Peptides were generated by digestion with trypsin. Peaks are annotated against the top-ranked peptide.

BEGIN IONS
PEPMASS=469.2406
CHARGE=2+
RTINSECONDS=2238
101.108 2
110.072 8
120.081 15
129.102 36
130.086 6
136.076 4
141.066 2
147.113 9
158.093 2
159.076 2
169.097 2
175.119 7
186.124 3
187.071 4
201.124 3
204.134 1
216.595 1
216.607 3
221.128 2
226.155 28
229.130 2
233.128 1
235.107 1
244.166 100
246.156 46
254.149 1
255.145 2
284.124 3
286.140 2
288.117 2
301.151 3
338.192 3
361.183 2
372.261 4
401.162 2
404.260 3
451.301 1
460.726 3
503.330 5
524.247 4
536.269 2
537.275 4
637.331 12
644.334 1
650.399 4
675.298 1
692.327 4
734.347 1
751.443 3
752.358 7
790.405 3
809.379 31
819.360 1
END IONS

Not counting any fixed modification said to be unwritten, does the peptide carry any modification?
Nope.

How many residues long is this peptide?
It contains 8 residues.

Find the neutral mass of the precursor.
Result 936.467 Da; calc: (m/z − 1.00728) × 2.

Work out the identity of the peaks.
y1 (175.12), y2 (246.16), y3 (361.18), y4 (524.25), y5 (637.33), y6 (752.36), y7 (809.38), b2 (186.12), b3 (301.15), b6 (692.33), y1-NH3 (158.09), y2-NH3 (229.13), y6-H2O (734.35), b2-NH3 (169.10), b3-NH3 (284.12), b6-NH3 (675.30), a1 (101.11), precursor-NH3^2 (460.73), int(GDL) (286.14), Y immonium (136.08)

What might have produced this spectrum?
KGDLYDAR - 99%

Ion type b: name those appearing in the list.
b2, b3 and b6.